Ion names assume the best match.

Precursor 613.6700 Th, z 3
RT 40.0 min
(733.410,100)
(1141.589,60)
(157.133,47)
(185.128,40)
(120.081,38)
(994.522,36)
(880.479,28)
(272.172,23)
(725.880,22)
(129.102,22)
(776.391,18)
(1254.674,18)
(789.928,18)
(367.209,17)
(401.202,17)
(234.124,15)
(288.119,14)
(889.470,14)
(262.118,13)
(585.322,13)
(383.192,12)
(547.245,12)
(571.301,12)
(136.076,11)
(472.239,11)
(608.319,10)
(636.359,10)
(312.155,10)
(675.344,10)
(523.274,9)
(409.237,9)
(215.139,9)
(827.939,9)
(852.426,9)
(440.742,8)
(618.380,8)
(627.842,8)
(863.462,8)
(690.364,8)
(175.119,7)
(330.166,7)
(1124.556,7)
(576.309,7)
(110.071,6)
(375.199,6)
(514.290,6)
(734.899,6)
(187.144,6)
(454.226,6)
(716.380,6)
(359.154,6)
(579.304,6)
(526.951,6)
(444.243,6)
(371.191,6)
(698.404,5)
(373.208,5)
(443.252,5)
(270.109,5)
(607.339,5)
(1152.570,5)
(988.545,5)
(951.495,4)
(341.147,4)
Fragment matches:
  175.119 y1
  272.172 y2
  523.274 y4
  636.359 y5
  733.410 y6
  367.209 y6++
  880.479 y7
  440.742 y7++
  994.522 y8
  1141.589 y9
  571.301 y9++
  1254.674 y10
  627.842 y10++
  734.899 y12++
  827.939 y14++
  863.462 y15++
  185.128 b2
  371.191 b4
  472.239 b5
  585.322 b6
  698.404 b7
  716.380 y6-NH3
  1124.556 y9-NH3
  454.226 b5-H2O
  157.133 a2
  444.243 a5
  187.144 TL-CO internal
  215.139 TL internal
  270.109 ADT-H2O internal
  288.119 ADT internal
  312.155 DTL-H2O internal
  330.166 DTL internal
  359.154 AADT internal
  401.202 ADTL internal
  443.252 DTLI internal
  110.071 imm H
  120.081 imm F
Candidate sequences:
  LAADTLIFNFPLNHPR (0.99)
Modifications: none
Molecular formula: C86H131N23O22
Theoretical neutral mass: 1837.9839 Da
Precursor error: +2.3 ppm
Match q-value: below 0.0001
Protein: Uncharacterized protein (Amuc_0940, B2UQN7)
Taxon: Akkermansia muciniphila
Observed mass: 1837.988 Da
Stretches of unproven order: A3-D4, N13-H14
Likely also present: NFKAEVYVLTKEEGGR/3 at m/z 613.99, with b2 262.118, y5 547.245, y6 675.344, y7 776.391, b7 852.426, y8 889.470, b8 951.495, y9 988.545

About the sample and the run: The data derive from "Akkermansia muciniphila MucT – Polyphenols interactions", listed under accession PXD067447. The sample under study is from Akkermansia muciniphila ATCC BAA-835. Conditions of this sample: strain: MucT (ATCC BAA-835); material: cells; medium: basal medium; treatment: vehicle control; time: 12 h. Digestion: trypsin. Spectra from Orbitrap Exploris 480, fragmentation method HCD.